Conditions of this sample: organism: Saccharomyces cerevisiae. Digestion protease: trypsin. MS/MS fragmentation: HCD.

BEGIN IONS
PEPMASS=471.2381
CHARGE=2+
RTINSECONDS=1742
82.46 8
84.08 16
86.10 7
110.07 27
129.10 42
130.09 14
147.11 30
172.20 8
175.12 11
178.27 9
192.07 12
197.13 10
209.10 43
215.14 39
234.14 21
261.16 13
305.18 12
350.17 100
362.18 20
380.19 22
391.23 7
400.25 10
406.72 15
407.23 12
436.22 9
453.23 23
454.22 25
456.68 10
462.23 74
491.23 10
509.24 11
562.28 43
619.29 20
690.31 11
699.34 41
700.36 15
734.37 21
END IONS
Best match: ELHEQASK (99%)
Modifications: none | Matched intensity: 70% | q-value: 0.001
Marked peaks: 84.08 = immonium K-NH3 | 86.10 = immonium L/I | 110.07 = immonium H | 129.10 = y1-H2O | 130.09 = y1-NH3 | 147.11 = y1 | 215.14 = a2 | 234.14 = y2 | 305.18 = y3 | 350.17 = y6++ | 362.18 = b3-H2O | 380.19 = b3 | 406.72 = y7++ | 462.23 = p-H2O++ | 491.23 = b4-H2O | 509.24 = b4 | 562.28 = y5 | 619.29 = b5-H2O | 690.31 = b6-H2O | 699.34 = y6